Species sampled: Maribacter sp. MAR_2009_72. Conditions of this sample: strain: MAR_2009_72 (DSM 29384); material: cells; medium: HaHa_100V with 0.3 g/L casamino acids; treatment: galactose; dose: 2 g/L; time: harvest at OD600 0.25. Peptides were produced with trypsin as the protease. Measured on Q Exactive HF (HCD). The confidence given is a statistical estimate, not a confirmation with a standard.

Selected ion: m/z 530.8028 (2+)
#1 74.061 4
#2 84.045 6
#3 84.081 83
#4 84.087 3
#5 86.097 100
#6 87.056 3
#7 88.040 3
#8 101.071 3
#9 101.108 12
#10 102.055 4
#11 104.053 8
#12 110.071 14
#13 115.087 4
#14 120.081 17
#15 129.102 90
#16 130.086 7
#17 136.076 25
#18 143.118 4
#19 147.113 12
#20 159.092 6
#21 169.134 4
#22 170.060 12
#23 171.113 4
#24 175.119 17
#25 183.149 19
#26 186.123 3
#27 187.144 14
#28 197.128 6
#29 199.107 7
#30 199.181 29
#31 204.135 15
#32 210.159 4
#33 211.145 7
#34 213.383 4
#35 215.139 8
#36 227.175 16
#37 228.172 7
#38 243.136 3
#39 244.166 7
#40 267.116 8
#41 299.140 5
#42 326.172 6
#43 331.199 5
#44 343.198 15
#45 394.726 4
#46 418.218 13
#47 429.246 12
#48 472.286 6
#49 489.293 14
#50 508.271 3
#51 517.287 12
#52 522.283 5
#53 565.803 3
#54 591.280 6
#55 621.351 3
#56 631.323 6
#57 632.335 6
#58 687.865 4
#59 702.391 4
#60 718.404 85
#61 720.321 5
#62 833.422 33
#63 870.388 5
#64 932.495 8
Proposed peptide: KVDPLFWR
Reliability: near certain, 99%
Modified residues: none; Formula: C52H77N13O11; Error: +4.2 ppm; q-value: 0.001; Neutral mass: 1059.591 Da; Order not fixed by the main ion series: F6-W7
Interpreted peaks:
84.08	Imm-K-NH3
86.10	Imm-L/I
88.04	Imm-D
101.11	a1
120.08	Imm-F
159.09	Imm-W
175.12	y1
210.16	b2-H2O
211.15	b2-NH3
228.17	b2
326.17	b3-NH3
343.20	b3
508.27	y3
522.28	parent-NH3 2+
621.35	y4
718.40	y5
833.42	y6
932.50	y7